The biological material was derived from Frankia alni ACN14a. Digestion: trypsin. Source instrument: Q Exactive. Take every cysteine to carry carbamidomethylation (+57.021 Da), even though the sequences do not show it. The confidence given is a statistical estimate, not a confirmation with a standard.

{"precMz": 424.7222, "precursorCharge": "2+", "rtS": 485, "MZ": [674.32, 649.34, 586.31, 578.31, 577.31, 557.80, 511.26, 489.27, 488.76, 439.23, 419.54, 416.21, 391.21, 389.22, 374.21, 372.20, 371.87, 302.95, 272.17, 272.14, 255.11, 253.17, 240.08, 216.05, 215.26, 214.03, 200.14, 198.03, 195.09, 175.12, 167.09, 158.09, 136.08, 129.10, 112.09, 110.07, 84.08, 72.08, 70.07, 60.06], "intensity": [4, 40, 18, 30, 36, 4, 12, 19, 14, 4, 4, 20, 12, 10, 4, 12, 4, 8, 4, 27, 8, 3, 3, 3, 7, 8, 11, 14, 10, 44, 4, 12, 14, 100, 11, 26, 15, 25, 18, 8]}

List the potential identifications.
RDPAAYR (0.85)

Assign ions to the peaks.
175.12 y1, 577.31 y5, 272.14 b2, 416.21 parent-NH3^2+, 70.07 imm. P, 136.08 imm. Y, 391.21 y3-H2O, 158.09 y1-NH3, 511.26 b5, 112.09 imm. R-NH3, 255.11 b2-NH3, 674.32 b6

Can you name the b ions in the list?
b2, b5 and b6.